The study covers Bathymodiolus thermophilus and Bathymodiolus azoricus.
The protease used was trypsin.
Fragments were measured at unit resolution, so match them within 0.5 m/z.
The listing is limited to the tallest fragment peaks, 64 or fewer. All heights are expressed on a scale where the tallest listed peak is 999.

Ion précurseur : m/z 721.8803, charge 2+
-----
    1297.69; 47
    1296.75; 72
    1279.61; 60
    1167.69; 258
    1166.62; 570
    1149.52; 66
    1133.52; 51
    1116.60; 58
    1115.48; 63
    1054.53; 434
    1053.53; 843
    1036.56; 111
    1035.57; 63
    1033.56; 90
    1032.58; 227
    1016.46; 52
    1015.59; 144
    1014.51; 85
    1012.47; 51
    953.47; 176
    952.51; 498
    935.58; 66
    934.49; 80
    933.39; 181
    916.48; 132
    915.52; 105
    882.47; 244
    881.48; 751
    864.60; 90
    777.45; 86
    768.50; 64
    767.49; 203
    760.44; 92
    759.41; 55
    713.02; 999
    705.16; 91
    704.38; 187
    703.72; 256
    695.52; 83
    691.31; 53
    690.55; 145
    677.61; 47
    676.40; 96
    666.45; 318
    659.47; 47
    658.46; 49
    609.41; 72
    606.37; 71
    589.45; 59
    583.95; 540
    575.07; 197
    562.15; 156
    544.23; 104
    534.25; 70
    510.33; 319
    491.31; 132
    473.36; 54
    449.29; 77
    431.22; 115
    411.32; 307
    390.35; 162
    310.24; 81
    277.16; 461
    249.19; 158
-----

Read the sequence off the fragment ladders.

Taking the precursor at m/z 721.8803 with its charge of 2+, we get a neutral mass of 1441.746 Da.

y series, read from the C-terminus, starting from water plus a proton (19.018):
y2 310.24: +291.22 = a gap that fits K/Q + Y (order open)
y3 411.32: +101.08 = T
y4 510.33: +99.01 = V
y5 609.41: +99.08 = V
y6 666.45: +57.04 = G
y7 767.49: +101.04 = T
y8 881.48: +113.99 = N
y9 952.51: +71.03 = A
y10 1053.53: +101.02 = T
y11 1166.62: +113.09 = L/I
Between the last y ion and the whole peptide (MH+): 276.13 = a gap that fits E + F, or E + M(+15.99), or L/I + Y (order open)

Here is the b series, read from the N-terminus and starting from a proton (1.007):
b2 277.16: +276.15 = a gap that fits E + F, or E + M(+15.99), or L/I + Y (order open)
b3 390.35: +113.19 = L/I
b4 491.31: +100.96 = T
b6 676.40: +185.09 = a gap that fits A + N, or G + K/Q (order open)
b7 777.45: +101.05 = T
b 933.39: +155.94 = a gap that fits R, or G + V (order open)
b 1032.58: +99.19 = V
b 1133.52: +100.94 = T
b 1296.75: +163.23 = Y
Subtracting water and the last b ion from MH+: 127.99 = K/Q

What the steps support is [276.15 Da]LTANTGVVTY(K/Q); they leave the rest open. Leu and Ile weigh the same, so both are written L.

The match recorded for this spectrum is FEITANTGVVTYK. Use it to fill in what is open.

FE weighs 276.111, for the gap of 276.15.
Whole peptide: calculated 1441.745 Da, measured 1441.746.

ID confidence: firm
Peak assignments:
  713.02 precursor-H2O++
  1053.53 y10+
  881.48 y8+
  1166.62 y11+
  583.95 y11++
  952.51 y9+
  277.16 b2+
  1054.53 y10+ isotope
  510.33 y4+
  666.45 y6+
  411.32 y3+
  1167.69 y11+ isotope
  882.47 y8+ isotope
  1032.58 b10+
  767.49 y7+
  575.07 y11-H2O++
  933.39 b9+
  953.47 y9+ isotope
  390.35 b3+
  249.19 a2+
  1015.59 b10-NH3+
  491.31 b4+
  916.48 b9-NH3+
  1036.56 y10-NH3+
  915.52 b9-H2O+
  544.23 b5-H2O+
  676.40 b6+
  760.44 b7-NH3+
  1033.56 b10+ isotope
  777.45 b7+
  1014.51 b10-H2O+
  310.24 y2+
  609.41 y5+
  1296.75 b12+
  534.25 a5+
  768.50 y7+ isotope
  1035.57 y10-H2O+
  1115.48 b11-H2O+
  1279.61 b12-NH3+
  759.41 b7-H2O+
  473.36 b4-H2O+
  1016.46 b10-NH3+ isotope
  1133.52 b11+
  658.46 b6-H2O+
  1297.69 b12+ isotope